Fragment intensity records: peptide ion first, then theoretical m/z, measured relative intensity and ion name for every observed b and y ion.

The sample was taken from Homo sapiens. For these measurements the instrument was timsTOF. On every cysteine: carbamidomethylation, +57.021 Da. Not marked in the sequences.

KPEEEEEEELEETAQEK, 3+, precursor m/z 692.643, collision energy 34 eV
355.198:103 b3;
474.238:620 y8^2+;
475.251:698 y4;
484.240:250 b4;
576.299:646 y5;
613.283:904 b5;
686.294:655 b11^2+;
705.341:465 y6;
742.325:310 b6;
834.384:740 y7;
871.368:663 b7;
947.468:241 y8;
1000.411:215 b8;
1076.511:241 y9;
1129.453:999 b9;
1242.537:534 b10;
1334.596:327 y11

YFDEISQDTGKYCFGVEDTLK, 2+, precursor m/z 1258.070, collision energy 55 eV
361.245:859 y3;
476.271:349 y4;
555.209:604 b4;
605.314:500 y5;
668.293:244 b5;
755.325:732 b6;
761.404:999 y7;
908.472:767 y8;
998.410:372 b8;
1231.566:685 y10;
1284.574:662 b11;
1517.730:755 y13

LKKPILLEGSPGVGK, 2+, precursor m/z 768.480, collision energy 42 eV
457.277:487 y5;
467.334:856 b4;
601.330:649 y7;
730.373:435 y8;
843.457:999 y9;
956.541:208 y10;
1166.678:460 y12